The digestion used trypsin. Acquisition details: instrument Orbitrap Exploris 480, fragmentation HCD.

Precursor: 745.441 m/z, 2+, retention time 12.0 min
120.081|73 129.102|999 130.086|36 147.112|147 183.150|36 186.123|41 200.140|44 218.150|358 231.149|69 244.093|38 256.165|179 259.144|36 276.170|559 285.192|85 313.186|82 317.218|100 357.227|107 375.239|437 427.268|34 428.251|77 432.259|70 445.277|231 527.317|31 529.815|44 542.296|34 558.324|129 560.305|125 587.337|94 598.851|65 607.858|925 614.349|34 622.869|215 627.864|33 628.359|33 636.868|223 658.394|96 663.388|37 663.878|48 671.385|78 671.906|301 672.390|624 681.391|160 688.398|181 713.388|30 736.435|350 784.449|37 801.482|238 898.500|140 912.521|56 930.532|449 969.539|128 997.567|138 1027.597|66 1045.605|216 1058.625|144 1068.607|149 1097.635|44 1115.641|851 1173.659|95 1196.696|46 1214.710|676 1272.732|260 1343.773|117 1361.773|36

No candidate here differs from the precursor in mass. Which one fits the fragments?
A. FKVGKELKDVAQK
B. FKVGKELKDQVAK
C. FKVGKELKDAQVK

Answer B: FKVGKELKDQVAK. How many b and y ions match? 19 for A, 25 for B and 19 for C.

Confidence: confident
Fragment matches:
ion	m/z
y1	147.112
y2	218.150
y3	317.218
y4	445.277
y5	560.305
y6	688.398
y7	801.482
y8	930.532
y9	1058.625
y9^2	529.815
y10	1115.641
y10^2	558.324
y11	1214.710
y11^2	607.858
y12^2	671.906
b2	276.170
b3	375.239
b4	432.259
b9	1045.605
b10	1173.659
b10^2	587.337
b11	1272.732
b11^2	636.868
b12	1343.773
b12^2	672.390
y1-H2O	129.102
y1-NH3	130.086
y2-H2O	200.140
y4-H2O	427.268
y4-NH3	428.251
y5-H2O	542.296
y7-NH3	784.449
y8-H2O	912.521
y10-H2O	1097.635
y11-H2O	1196.696
y11-H2O^2	598.851
b2-NH3	259.144
b3-H2O	357.227
b6-H2O	671.385
b9-H2O	1027.597
b11-H2O^2	627.864
b11-NH3^2	628.359
b12-H2O^2	663.388
b12-NH3^2	663.878
precursor-H2O^2	736.435
internal-GK	186.123
internal-DQ	244.093
internal-KVG	285.192
Imm-F	120.081